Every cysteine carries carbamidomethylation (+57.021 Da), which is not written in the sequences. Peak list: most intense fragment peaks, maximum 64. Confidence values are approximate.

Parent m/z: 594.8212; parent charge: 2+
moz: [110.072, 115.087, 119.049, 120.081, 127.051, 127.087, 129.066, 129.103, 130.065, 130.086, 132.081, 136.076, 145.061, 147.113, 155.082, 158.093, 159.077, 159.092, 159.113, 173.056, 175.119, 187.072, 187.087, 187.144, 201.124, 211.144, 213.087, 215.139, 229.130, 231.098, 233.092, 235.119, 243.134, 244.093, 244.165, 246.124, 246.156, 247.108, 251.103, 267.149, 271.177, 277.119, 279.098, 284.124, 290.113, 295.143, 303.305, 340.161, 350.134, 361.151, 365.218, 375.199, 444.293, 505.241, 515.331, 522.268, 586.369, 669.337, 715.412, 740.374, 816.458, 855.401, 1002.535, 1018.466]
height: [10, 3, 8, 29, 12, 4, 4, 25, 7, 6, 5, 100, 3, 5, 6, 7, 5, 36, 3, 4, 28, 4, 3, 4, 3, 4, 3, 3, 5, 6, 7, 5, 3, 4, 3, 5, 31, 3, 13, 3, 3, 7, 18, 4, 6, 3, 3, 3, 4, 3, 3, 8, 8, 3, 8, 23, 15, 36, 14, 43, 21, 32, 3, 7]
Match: VSWTEAAGVIR [90%]
Modified residues: none
Formula: C53H85N15O16
Calculated mass: 1187.6299 Da
Precursor mass error: -1.7 ppm
Protein: Quinone oxidoreductase-like protein 1 (Cryzl1, Q921W4)
Precursor neutral mass: 1187.628 Da
Order taken from the database: V1-S2, G8-I10
Annotated peaks:
158.09 → y1-NH3
159.09 → imm. W
159.11 → a2
175.12 → y1
271.18 → y2-NH3
444.29 → y4
515.33 → y5
586.37 → y6
715.41 → y7
816.46 → y8
1002.54 → y9
Likely interfering peptide: GDYDAFFEAR (2+), giving b2 173.06, y2 246.16, y3 375.20, y4 522.27, y5 669.34, y6 740.37, y7 855.40, y8 1018.47

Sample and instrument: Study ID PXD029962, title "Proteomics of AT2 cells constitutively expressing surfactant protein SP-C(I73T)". Sample from Mus musculus. Recorded for this sample: strain: C57BL/6J; material: isolated lung alveolar type 2 cells; genotype: Sftpc I73T knock-in (I73T/CreERT). enzyme=trypsin. Instrument: Q Exactive HF, HCD.